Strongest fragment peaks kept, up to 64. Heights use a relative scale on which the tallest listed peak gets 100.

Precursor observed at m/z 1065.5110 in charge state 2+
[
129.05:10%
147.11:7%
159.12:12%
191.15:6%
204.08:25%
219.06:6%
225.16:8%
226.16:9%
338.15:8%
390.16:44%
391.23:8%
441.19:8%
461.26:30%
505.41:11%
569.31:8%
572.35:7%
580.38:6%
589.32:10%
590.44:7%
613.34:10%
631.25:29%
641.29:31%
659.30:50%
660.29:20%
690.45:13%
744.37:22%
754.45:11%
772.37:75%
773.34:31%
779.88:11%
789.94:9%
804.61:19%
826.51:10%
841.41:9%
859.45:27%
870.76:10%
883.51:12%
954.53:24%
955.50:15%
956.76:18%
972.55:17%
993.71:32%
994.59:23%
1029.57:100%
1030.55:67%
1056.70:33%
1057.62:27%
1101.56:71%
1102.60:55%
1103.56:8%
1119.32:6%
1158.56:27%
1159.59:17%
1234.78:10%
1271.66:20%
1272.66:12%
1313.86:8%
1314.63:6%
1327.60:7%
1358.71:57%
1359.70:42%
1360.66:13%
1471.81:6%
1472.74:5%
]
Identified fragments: y1+ = 147.11; y2+ = 204.08; y3+ = 390.16; y4+ = 461.26; y5+ = 589.32; y6+ = 690.45; y9+ = 1029.57; y10+ = 1158.56; y11+ = 1271.66; y12+ = 1358.71; y13+ = 1471.81; y17++ = 956.76; b2+ = 219.06; b6+ = 659.30; b7+ = 772.37; b8+ = 859.45; b9+ = 972.55; b10+ = 1101.56; y1-H2O+ = 129.05; y5-NH3+ = 572.35; b6-H2O+ = 641.29; b7-H2O+ = 754.45; b8-H2O+ = 841.41; b9-H2O+ = 954.53; a2+ = 191.15; a6+ = 631.25; a7+ = 744.37; precursor-H2O++ = 1056.70; imm(W) = 159.12; y3+ isotope = 391.23; b6+ isotope = 660.29; b7+ isotope = 773.34; b9-H2O+ isotope = 955.50; y9+ isotope = 1030.55; b10+ isotope = 1102.60; y10+ isotope = 1159.59; y11+ isotope = 1272.66; y12+ isotope = 1359.70; y13+ isotope = 1472.74
Ranking:
1. AFSESHISLEPQNTQAWGK, good
Modified residues: none | Theoretical neutral mass: 2129.0178 Da | Precursor error: -4.8 ppm | Explained intensity: 79% | Measured neutral mass: 2129.007 Da | Order not shown by the fragments: A1-F2, S3-H6, P11-N13

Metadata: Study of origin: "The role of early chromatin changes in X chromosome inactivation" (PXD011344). Sample source (organism): Mus musculus. Sample conditions: strain: TX1072 female embryonic stem cell line or derived clone; material: embryonic stem cell nuclear extract; extract: anti-FLAG immunoprecipitation, on-bead digest. The peptides result from digestion with trypsin. The fragmentation method was HCD, and the measurements were made on Orbitrap Fusion. Low-resolution MS/MS; allow 0.5 m/z on fragment masses.